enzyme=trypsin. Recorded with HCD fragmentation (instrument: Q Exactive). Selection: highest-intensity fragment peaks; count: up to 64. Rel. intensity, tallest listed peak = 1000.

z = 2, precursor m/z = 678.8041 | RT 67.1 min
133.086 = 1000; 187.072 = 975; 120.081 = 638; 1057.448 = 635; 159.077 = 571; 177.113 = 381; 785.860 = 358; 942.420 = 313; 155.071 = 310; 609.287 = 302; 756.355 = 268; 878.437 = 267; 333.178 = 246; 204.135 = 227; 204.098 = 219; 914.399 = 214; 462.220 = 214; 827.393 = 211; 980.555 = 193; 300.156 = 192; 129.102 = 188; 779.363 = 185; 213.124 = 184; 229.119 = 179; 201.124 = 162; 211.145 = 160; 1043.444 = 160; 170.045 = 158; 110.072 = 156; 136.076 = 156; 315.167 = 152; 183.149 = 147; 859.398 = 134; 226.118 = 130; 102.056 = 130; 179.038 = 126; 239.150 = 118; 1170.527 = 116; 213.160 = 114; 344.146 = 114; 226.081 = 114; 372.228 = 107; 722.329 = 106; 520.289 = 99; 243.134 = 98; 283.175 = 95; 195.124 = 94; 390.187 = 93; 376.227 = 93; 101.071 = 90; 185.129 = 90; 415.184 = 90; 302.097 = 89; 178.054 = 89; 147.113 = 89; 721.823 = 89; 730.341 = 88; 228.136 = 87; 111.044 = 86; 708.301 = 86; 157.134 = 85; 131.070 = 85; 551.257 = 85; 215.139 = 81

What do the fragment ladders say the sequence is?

The neutral mass is 1355.594 Da for the 2+ precursor at m/z 678.8041.

y ladder, starting at 19.018 for water plus a proton, read from the C-terminus:
y1 147.113: +128.095 = K
y2 204.135: +57.022 = G
y3 333.178: +129.043 = E
y4 462.220: +129.042 = E
y5 609.287: +147.067 = F
y6 756.355: +147.068 = F
y7 827.393: +71.038 = A
y8 942.420: +115.027 = D
y9 1057.448: +115.028 = D
y10 1170.527: +113.079 = L/I
Spacing between the final y ion and MH+: 186.07 = a gap (could be W, or A + D, or E + G, in either order)

The b-ion series, read from the N-terminus, with a start of 1.007 (one proton):
b ion 187.072: +186.065 = a gap (could be W, or A + D, or E + G, in either order)
b ion 300.156: +113.084 = L/I
b ion 415.184: +115.028 = D

Sequence with mass gaps: <gap 186.065>LDDAFFEEGK. L stands for leucine or isoleucine, which have the same mass.

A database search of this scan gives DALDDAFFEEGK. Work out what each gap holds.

DA accounts for the 186.065 gap (calc. 186.064).
Its calculated mass is 1355.588 Da, and the precursor gives 1355.594.

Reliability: 99%
Fragment matches: 187.072 b2; 120.081 imm(F); 1057.448 y9; 159.077 a2; 942.420 y8; 609.287 y5; 756.355 y6; 333.178 y3; 204.135 y2; 462.220 y4; 827.393 y7; 300.156 b3; 129.102 y1-18; 229.119 int LD; 201.124 int LD-28; 315.167 y3-18; 102.056 imm(E); 1170.527 y10; 344.146 int LDD; 185.129 int AL; 415.184 b4; 302.097 int DDA; 147.113 y1; 157.134 int AL-28